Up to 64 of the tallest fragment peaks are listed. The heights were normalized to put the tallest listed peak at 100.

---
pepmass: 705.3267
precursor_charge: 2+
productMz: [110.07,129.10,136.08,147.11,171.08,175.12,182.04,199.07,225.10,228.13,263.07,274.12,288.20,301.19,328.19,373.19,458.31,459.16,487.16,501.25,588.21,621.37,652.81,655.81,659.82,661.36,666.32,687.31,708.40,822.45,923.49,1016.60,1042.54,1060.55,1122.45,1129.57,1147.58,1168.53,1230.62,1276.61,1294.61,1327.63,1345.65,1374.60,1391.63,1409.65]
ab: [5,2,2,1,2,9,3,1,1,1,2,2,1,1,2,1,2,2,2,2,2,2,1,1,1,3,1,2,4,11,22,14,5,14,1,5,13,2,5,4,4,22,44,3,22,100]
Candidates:
- DM(ox)SHTNSYGLIR: almost certain
Modified residues: oxidation on M2; Formula: C58H92N18O21S; Theoretical neutral mass: 1408.6405 Da; Mass error: -1.2 ppm; Intensity explained: 62%; Neutral mass: 1408.639 Da
Fragment matches: 110.07 is imm. H; 136.08 is imm. Y; 175.12 is y1; 199.07 is b2-CH4SO; 263.07 is b2; 288.20 is y2; 458.31 is y4; 459.16 is a4; 487.16 is b4; 588.21 is b5; 621.37 is y5; 708.40 is y6; 822.45 is y7; 923.49 is y8; 1042.54 is y9-H2O; 1060.55 is y9; 1122.45 is b10; 1129.57 is y10-H2O; 1147.58 is y10; 1230.62 is y11-CH4SO; 1276.61 is y11-H2O; 1294.61 is y11; 1409.65 is precursor

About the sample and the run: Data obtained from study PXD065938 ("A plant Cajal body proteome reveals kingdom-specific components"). The sample analysed here came from Nicotiana benthamiana. The sample: material: leaf nuclear fractions and isolated Cajal bodies; extract: fluorescence-activated sorted nuclei and particles, crosslink reversed; method: label-free, Orbitrap Exploris 480, top20 HCD; pooled peak list. The proteins were cleaved with trypsin. Fragments with a clear isotope pattern were recalculated as singly charged ions.